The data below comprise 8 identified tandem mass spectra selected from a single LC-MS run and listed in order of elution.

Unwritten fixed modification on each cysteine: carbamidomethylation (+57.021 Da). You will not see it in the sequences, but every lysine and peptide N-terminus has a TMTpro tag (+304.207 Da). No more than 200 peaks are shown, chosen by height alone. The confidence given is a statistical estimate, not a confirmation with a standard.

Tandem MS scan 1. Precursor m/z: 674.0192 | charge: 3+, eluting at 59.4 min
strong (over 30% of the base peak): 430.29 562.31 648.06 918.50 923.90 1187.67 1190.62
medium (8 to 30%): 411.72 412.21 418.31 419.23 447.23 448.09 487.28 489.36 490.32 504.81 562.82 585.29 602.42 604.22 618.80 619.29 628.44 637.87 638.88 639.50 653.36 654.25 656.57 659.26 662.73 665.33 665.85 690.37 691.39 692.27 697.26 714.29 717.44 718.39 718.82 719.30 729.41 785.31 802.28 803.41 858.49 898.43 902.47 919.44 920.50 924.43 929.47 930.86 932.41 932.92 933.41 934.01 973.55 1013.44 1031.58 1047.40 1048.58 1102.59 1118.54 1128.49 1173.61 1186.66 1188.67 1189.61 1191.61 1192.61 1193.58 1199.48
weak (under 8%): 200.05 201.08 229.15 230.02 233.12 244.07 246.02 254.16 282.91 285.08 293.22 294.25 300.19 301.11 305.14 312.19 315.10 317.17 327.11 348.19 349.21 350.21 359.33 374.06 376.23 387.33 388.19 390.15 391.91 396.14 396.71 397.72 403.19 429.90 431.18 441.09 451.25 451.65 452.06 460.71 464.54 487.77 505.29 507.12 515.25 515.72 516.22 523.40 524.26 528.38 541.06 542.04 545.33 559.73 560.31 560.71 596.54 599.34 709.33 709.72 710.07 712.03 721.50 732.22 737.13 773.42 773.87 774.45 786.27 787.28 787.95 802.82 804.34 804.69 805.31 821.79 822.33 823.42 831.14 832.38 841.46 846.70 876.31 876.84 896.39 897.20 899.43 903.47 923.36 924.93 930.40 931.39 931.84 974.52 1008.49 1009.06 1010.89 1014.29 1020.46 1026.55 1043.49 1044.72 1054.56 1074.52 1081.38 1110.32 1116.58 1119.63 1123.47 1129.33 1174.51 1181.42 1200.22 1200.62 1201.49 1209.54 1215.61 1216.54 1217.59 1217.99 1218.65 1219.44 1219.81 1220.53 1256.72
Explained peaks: 312.19 = y2 | 376.23 = b1 | 487.28 = b7(2+) | 489.36 = b2 | 602.42 = b3 | 604.22 = y4 | 656.57 = b10-H2O(2+) | 665.33 = b10(2+) | 691.39 = y5 | 692.27 = y5 M+1 | 717.44 = b4 | 718.39 = b4 M+1 | 774.45 = b5 | 902.47 = b6 | 923.90 = b14(2+) | 973.55 = b7 | 974.52 = b7 M+1 | 1047.40 = y8 | 1118.54 = y9 | 1119.63 = y9 M+1
Best match: ALIDGQAQDISYEHR
Reliability: 0.90
Intensity explained: 14%; Protein's organism: Streptomyces formicae

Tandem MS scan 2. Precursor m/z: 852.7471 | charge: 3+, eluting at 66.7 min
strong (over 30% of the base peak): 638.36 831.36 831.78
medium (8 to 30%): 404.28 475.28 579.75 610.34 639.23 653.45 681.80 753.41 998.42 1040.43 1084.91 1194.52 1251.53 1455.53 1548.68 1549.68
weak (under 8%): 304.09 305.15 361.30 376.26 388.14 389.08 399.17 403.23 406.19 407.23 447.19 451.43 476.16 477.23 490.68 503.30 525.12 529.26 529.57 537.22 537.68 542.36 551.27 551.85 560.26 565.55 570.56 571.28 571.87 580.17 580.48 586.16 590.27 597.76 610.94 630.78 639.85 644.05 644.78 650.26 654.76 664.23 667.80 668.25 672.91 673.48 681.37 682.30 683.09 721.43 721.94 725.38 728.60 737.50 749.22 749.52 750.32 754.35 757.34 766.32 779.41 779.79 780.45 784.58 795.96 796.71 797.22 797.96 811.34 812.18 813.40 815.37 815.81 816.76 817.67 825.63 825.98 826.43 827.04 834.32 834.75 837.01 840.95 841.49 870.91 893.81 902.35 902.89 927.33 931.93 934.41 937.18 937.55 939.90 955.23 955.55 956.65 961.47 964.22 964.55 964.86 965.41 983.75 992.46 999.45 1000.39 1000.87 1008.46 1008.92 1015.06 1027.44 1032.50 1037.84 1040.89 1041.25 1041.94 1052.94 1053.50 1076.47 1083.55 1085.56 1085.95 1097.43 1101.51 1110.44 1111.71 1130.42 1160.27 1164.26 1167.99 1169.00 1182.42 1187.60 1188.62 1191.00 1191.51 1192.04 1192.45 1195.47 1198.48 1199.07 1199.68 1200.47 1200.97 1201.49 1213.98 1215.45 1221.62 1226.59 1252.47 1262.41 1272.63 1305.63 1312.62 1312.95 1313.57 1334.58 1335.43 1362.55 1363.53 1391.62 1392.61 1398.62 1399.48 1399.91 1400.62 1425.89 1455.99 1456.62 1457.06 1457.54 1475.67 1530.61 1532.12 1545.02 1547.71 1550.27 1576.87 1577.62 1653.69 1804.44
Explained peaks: 388.14 = y3 | 389.08 = y3 M+1 | 477.23 = b2 | 551.27 = b7(2+) | 579.75 = b8(2+) | 590.27 = b3 | 653.45 = b9(2+) | 681.80 = b10(2+) | 725.38 = a4 | 753.41 = b4 | 754.35 = b4 M+1 | 779.79 = b12(2+) | 815.37 = b13(2+) | 902.35 = y16(2+) | 927.33 = y7 | 964.55 = b6 | 998.42 = y8 | 999.45 = y8 M+1 | 1040.43 = y18(2+) | 1084.91 = b17(2+) | 1101.51 = b7 | 1194.52 = y10 | 1195.47 = y10 M+1 | 1251.53 = y11 | 1252.47 = y11 M+1 | 1398.62 = y12 | 1399.48 = y12 M+1 | 1455.53 = y13
Best match: GDLYPNHGFGPVANYM(+15.99)DVNR
Reliability: 0.99
Intensity explained: 25%

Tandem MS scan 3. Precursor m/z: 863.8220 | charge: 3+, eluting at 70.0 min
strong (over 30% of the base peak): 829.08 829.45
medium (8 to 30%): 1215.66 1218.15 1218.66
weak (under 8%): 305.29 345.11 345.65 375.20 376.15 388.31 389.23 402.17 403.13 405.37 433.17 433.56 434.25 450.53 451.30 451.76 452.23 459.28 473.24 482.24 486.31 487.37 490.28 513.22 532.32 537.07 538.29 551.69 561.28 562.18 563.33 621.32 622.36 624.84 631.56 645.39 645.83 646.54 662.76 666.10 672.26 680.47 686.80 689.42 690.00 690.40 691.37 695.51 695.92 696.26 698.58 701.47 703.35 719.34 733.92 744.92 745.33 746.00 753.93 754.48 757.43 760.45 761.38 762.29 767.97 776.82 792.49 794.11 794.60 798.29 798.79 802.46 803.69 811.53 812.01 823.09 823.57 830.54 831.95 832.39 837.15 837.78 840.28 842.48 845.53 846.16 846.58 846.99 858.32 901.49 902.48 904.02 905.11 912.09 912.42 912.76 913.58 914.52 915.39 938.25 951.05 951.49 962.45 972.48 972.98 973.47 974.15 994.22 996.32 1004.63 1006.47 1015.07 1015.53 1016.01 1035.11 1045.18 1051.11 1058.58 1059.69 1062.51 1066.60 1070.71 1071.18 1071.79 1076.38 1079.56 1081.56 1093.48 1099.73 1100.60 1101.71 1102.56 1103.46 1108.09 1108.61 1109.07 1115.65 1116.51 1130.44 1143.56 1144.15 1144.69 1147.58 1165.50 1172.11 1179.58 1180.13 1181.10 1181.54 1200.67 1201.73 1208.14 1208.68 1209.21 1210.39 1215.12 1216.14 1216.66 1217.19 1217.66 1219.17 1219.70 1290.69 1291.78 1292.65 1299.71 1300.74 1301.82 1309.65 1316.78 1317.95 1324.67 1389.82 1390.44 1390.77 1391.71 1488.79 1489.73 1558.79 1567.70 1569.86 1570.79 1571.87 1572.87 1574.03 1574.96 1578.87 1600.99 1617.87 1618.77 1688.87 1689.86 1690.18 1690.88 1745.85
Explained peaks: 375.20 = y3 | 376.15 = y3 M+1 | 451.30 = b5(2+) | 802.46 = b4 | 858.32 = y8 | 901.49 = b5 | 902.48 = b5 M+1 | 1101.71 = b7 | 1102.56 = b7 M+1 | 1108.61 = b15(2+) | 1290.69 = y9 | 1291.78 = y9 M+1 | 1299.71 = b9
Best match: QQQLVAEVVKPAEADAER
Reliability: 0.90
Intensity explained: 7%; Protein's organism: Streptomyces formicae

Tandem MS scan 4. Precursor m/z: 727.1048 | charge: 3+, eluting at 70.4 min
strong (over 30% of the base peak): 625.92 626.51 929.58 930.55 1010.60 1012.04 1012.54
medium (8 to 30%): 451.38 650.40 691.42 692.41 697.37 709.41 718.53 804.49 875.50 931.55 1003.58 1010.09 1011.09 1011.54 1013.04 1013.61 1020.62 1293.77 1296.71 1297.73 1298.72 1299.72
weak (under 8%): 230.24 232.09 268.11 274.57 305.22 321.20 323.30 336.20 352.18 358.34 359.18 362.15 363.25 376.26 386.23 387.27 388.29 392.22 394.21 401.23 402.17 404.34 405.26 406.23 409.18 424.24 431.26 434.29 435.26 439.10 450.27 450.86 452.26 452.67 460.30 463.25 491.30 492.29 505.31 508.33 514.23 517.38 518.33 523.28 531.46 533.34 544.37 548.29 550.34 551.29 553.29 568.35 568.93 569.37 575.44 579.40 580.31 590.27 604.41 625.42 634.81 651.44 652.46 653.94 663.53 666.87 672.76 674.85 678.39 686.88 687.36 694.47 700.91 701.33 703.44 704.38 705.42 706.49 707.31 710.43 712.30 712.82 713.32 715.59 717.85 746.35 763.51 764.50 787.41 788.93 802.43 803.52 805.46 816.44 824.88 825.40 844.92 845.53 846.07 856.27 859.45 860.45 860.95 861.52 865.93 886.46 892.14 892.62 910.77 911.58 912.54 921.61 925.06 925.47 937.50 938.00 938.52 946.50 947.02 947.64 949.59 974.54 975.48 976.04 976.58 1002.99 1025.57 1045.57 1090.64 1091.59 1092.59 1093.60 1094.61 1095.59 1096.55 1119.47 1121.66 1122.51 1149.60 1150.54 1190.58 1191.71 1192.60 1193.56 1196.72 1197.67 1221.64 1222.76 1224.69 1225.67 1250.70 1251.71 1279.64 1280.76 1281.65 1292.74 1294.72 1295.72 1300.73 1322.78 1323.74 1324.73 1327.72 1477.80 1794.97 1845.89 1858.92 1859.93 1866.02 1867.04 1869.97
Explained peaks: 491.30 = b2 | 492.29 = b2 M+1 | 604.41 = b3 | 625.92 = b6(2+) | 703.44 = b4 | 709.41 = b8-NH3(2+) or b8-H2O(2+) | 717.85 = b8(2+) | 929.58 = y9 | 946.50 = b13(2+) | 1003.58 = b14(2+)
Best match: GEIVKDPSTIATAIR
Reliability: 0.95
Intensity explained: 18%; Protein's organism: Streptomyces formicae

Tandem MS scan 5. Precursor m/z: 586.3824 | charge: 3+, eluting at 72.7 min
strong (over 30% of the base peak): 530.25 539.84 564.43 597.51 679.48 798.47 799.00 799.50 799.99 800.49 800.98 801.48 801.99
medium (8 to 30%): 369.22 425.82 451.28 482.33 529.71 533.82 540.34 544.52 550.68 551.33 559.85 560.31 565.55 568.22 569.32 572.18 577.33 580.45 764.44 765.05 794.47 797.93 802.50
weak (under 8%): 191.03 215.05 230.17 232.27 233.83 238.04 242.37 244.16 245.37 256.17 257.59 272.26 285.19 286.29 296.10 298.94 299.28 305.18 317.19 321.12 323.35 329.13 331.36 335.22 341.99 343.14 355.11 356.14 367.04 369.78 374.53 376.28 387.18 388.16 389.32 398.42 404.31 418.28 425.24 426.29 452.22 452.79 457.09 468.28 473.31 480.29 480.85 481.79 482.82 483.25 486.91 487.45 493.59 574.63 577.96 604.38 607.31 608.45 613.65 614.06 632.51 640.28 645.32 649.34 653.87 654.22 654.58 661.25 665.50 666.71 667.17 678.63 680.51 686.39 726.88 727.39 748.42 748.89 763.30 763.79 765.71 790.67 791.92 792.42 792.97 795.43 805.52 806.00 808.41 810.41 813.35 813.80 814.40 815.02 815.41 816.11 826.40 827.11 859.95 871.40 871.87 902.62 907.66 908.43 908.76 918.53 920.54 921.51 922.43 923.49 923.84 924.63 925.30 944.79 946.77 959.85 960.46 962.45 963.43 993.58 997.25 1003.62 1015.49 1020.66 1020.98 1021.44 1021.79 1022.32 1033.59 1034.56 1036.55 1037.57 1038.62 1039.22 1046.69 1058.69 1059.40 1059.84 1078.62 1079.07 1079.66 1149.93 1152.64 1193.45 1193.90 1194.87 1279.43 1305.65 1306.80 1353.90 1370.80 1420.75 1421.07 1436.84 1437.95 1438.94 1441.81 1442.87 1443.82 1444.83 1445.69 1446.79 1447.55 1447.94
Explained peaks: 369.22 = b1(2+) | 425.82 = b2(2+) | 451.28 = y1 | 452.22 = y1 M+1 | 482.33 = b3(2+) | 539.84 = b4(2+) | 564.43 = y2 | 565.55 = y2 M+1 | 580.45 = parent-H2O(3+) | 597.51 = b5(2+) | 679.48 = y3 | 680.51 = y3 M+1 | 794.47 = y4 | 795.43 = y4 M+1 | 907.66 = y5 | 1020.66 = y6 | 1078.62 = b4
Best match: KLIDDLK
Reliability: 0.99
Intensity explained: 23%

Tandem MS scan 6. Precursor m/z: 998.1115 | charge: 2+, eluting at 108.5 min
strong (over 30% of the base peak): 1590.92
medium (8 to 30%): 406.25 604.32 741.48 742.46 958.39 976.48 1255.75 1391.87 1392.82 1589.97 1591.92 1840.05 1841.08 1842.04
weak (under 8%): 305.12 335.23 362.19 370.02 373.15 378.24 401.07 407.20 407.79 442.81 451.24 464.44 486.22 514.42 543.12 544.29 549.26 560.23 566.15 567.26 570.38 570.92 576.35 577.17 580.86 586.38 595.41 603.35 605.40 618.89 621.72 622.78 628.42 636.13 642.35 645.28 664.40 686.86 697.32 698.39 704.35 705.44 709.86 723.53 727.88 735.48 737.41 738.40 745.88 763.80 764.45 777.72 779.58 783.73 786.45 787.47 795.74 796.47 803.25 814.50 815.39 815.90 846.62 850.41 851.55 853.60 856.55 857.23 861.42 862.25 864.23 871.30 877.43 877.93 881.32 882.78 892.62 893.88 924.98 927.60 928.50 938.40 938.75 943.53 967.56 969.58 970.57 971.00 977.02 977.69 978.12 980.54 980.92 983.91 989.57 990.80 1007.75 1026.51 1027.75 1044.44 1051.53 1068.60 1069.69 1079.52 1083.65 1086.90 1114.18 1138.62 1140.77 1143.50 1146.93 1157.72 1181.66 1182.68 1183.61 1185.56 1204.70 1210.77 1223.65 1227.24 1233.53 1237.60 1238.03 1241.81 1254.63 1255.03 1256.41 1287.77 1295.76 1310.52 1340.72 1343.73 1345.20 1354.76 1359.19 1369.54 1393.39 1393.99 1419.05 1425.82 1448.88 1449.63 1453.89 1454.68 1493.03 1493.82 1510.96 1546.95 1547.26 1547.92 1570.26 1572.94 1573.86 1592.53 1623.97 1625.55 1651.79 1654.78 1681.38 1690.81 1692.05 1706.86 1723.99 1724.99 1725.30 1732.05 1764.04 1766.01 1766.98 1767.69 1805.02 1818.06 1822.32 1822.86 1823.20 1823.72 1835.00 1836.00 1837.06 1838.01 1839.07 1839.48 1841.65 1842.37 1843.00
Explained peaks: 378.24 = a1 | 406.25 = b1 | 407.20 = b1 M+1 | 604.32 = b3 | 605.40 = b3 M+1 | 741.48 = y7 | 814.50 = b5 | 815.39 = b5 M+1 | 856.55 = y8 | 927.60 = b6 | 969.58 = y9 | 1068.60 = y10 | 1181.66 = y11 | 1254.63 = b9 | 1391.87 = y13 | 1589.97 = y15
Best match: TPTPLLVLDVVGLTPR
Reliability: 0.99
Intensity explained: 17%; Protein's organism: Streptomyces formicae

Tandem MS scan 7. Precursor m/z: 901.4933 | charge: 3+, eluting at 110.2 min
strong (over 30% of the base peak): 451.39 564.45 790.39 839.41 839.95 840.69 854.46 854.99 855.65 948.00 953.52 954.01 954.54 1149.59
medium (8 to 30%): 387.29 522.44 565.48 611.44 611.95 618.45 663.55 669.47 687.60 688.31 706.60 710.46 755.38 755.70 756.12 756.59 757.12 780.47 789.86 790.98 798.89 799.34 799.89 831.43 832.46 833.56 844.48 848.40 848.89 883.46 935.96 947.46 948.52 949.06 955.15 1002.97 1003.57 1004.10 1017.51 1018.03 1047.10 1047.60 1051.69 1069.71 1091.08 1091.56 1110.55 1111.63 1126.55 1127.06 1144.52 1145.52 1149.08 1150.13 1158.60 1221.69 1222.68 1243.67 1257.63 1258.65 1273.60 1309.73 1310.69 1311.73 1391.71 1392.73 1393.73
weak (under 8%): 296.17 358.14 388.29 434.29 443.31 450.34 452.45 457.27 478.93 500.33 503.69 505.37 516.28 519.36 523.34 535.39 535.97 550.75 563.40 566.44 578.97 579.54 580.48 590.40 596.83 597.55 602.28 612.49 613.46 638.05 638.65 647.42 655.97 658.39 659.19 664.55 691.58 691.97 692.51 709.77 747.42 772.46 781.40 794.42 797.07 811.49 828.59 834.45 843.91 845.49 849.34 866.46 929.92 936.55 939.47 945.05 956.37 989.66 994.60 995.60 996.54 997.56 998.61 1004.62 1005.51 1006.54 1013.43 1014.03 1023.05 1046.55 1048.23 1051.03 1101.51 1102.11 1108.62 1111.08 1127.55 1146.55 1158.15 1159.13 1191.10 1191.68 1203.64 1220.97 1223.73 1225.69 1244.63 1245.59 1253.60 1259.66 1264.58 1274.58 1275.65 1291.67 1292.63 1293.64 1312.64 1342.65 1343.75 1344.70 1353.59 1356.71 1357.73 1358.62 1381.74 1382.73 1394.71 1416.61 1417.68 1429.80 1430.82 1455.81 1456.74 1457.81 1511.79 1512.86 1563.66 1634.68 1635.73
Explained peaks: 451.39 = y1 | 452.45 = y1 M+1 | 519.36 = b2 | 522.44 = y2 | 523.34 = y2 M+1 | 618.45 = b3 | 669.47 = y3 | 706.60 = b11-H2O(2+) | 828.59 = b5 | 832.46 = y4 | 854.46 = b13(2+) | 935.96 = b14(2+) | 1017.51 = b15(2+) | 1051.69 = b8-H2O | 1069.71 = b8 | 1091.08 = b16(2+) | 1110.55 = y6 | 1126.55 = b17(2+) | 1149.59 = y17(2+) | 1243.67 = b10 | 1244.63 = b10 M+1 | 1273.60 = y7 | 1274.58 = y7 M+1 | 1429.80 = b11 | 1430.82 = b11 M+1
Best match: TIVPIGAISSWYDYYFAK
Reliability: 0.90
Intensity explained: 16%; Protein's organism: Streptomyces formicae

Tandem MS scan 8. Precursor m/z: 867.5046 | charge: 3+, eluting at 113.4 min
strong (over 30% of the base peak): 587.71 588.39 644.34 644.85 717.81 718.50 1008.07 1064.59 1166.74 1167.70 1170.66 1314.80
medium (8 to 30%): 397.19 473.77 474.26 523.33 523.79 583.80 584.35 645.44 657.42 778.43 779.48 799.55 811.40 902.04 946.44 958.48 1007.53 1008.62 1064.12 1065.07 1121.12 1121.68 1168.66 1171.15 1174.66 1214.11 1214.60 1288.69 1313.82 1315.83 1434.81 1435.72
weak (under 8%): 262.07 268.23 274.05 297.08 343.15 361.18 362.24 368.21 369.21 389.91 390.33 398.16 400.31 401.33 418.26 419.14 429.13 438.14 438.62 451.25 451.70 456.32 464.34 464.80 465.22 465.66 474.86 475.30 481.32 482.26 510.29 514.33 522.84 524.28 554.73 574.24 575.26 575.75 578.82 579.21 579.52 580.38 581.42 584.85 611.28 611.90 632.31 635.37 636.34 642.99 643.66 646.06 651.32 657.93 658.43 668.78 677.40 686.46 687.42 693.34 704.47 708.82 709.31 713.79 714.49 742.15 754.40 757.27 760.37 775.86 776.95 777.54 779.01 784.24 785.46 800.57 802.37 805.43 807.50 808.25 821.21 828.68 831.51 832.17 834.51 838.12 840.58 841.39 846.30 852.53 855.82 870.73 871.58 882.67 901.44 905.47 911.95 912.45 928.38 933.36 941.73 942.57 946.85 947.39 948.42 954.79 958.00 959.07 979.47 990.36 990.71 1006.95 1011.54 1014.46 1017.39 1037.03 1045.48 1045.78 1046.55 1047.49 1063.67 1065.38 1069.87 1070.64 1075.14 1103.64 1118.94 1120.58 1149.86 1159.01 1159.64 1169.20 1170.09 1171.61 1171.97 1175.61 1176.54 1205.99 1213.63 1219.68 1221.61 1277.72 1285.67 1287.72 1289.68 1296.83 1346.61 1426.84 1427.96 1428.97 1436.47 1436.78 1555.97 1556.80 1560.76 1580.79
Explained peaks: 361.18 = y3 | 362.24 = y3 M+1 | 418.26 = b1 | 419.14 = b1 M+1 | 473.77 = b7(2+) | 474.26 = y4 | 523.33 = b8(2+) | 584.35 = y11(2+) | 644.34 = b10(2+) | 657.42 = y12(2+) | 677.40 = b4 | 686.46 = y6 | 687.42 = y6 M+1 | 717.81 = b11(2+) | 778.43 = b5 | 799.55 = y7 | 800.57 = y7 M+1 | 870.73 = y8 | 941.73 = y9 | 946.44 = b7 | 958.48 = b16(2+) | 1007.53 = b17(2+) | 1064.59 = b18(2+) | 1121.12 = b19(2+) | 1166.74 = y11 | 1170.66 = b20(2+) | 1174.66 = b9 | 1175.61 = b9 M+1 | 1214.11 = b21(2+) | 1287.72 = b10 | 1313.82 = y12 | 1426.84 = y13 | 1434.81 = b11
Best match: ISGDTPAVELFPQAALVLLVSR
Reliability: 0.99
Intensity explained: 36%; Protein's organism: Streptomyces formicae

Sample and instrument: The biological source of the sample is Streptomyces formicae. Protein digestion was performed with trypsin. Fragment spectra were generated by CID and measured on Orbitrap Eclipse. Expect fragment mass errors of up to 0.5 m/z.